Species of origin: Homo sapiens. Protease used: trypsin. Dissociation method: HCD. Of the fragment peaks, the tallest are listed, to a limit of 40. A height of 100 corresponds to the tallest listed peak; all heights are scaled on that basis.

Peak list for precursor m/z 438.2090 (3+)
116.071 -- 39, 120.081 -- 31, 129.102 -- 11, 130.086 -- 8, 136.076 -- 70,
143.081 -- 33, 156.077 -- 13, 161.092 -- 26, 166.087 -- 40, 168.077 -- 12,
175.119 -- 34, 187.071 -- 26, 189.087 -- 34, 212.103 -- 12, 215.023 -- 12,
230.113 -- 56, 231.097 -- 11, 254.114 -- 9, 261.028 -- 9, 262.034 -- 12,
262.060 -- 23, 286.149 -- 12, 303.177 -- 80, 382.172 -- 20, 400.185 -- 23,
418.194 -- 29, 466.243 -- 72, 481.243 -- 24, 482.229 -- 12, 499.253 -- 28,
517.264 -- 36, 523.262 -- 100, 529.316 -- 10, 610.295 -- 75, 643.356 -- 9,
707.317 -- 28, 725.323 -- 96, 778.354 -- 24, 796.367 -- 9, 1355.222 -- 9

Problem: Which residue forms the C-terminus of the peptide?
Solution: R, that is, arginine.

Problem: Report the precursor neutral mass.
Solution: Computed: 1311.605 Da. Method: (m/z − 1.00728) × 3.

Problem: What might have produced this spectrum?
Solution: STTQVADSGYQR 0.99

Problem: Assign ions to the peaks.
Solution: 136.076 is Y immonium, 161.092 is a2, 175.119 is y1, 187.071 is internal AD, 189.087 is b2, 212.103 is internal TQ-H2O, 230.113 is internal TQ, 286.149 is y2-NH3, 303.177 is y2, 400.185 is b4-H2O, 418.194 is b4, 466.243 is y3, 499.253 is b5-H2O, 517.264 is b5, 523.262 is y4, 610.295 is y5, 707.317 is y6-H2O, 725.323 is y6, 778.354 is y7-H2O, 796.367 is y7